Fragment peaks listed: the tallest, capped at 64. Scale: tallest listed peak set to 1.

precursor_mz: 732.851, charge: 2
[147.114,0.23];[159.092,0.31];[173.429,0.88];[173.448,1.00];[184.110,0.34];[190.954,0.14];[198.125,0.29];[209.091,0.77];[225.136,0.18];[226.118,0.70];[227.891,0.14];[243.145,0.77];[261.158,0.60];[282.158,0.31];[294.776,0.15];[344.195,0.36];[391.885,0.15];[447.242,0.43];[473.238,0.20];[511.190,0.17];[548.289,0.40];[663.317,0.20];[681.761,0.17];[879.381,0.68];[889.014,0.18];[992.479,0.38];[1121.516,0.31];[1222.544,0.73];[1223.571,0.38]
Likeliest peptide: NKTEISEDTWNK
Conf.: 0.99
Mods: none; Molecular formula: C62H97N17O24; Matched intensity: 56%; Cleavages seen: 9 of 11; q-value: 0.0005; Protein: Sporulation protein (CD630_27170, Q183F0); Residues: 345-356; Taxon: Clostridioides difficile; Observed mass: 1463.687 Da; Residues whose order the peaks leave open: N1-K2, S6-E7
Fragment ions:
147.114: y1
159.092: Imm-W
225.136: b2-H2O
226.118: b2-NH3
243.145: b2
261.158: y2
344.195: b3
447.242: y3
473.238: b4
548.289: y4
663.317: y5
879.381: y7
992.479: y8
1121.516: y9
1222.544: y10

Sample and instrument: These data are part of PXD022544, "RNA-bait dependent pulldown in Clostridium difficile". Sampled organism(s): Clostridioides difficile 630. Conditions of this sample: strain: 630; material: cell lysate; extract: RNA-bait pull-down eluate (streptavidin beads). Proteins were cut into peptides with trypsin. Instrument = Orbitrap Fusion; fragmentation = HCD.